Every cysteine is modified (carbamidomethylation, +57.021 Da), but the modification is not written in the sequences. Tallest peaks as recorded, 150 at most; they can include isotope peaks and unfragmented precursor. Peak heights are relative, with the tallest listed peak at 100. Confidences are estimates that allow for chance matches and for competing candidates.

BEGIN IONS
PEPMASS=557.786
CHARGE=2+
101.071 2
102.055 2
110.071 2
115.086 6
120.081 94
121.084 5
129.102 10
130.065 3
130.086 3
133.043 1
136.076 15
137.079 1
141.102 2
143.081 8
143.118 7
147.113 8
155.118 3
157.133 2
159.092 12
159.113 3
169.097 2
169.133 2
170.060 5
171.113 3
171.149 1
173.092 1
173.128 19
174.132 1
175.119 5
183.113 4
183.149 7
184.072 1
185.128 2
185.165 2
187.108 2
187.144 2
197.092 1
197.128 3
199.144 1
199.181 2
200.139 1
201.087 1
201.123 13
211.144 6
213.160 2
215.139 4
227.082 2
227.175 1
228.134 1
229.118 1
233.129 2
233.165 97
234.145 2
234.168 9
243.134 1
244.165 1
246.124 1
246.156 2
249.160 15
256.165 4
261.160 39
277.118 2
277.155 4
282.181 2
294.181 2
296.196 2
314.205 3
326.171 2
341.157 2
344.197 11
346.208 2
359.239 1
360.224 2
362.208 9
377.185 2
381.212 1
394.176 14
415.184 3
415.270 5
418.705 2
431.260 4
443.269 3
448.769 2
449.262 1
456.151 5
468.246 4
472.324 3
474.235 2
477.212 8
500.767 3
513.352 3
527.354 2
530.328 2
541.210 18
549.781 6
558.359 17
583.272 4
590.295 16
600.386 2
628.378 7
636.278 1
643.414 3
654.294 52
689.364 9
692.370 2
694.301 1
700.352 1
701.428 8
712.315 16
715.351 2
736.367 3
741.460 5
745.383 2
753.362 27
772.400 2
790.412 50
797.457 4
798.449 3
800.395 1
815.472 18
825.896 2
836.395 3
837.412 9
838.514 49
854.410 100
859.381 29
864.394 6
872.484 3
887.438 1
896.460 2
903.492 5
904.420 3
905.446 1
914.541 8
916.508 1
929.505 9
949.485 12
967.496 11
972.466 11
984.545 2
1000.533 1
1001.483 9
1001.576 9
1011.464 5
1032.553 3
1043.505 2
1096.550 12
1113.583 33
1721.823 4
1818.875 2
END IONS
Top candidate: FLTVLM[Oxidation]CSK
Est. probability: 0.99
PTMs: oxidation on M6 | Formula: C49H83N11O14S2 | Bonds covered: 8 of 8 | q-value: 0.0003 | Observed mass: 1113.557 Da | Order not fixed by the main ion series: none
Peak assignments:
854.410,y7
233.165,a2
120.081,immonium F
654.294,y5
790.412,y7-CH4SO
261.160,b2
753.362,y6
173.128,int TV-CO
541.210,y4
590.295,y5-CH4SO
394.176,y3
201.123,int TV
949.485,y8-H2O
344.197,b3-H2O
967.496,y8
129.102,y1-H2O
362.208,b3
689.364,y6-CH4SO
234.168,a2 isotope
147.113,y1
477.212,y4-CH4SO
903.492,y8-CH4SO
121.084,immonium F isotope
215.139,int LT
183.113,int TV-H2O
130.086,y1-NH3
197.128,int LT-H2O
443.269,b4-H2O
314.205,int LTV
836.395,y7-H2O
187.144,int LT-CO
418.705,y7-H2O 2+
213.160,int VL
296.196,int LTV-H2O
377.185,y6 2+
234.145,y2
185.165,int VL-CO
133.043,immonium C(cam)
636.278,y5-H2O
174.132,int TV-CO isotope

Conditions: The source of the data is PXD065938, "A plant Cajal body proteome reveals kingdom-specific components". Sample organism: Nicotiana benthamiana. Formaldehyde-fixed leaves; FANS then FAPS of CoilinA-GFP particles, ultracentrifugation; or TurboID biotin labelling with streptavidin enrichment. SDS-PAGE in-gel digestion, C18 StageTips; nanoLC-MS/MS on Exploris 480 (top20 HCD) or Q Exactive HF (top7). The protease here was trypsin. Fragment peaks have been charge-reduced to 1+ wherever their charge could be determined.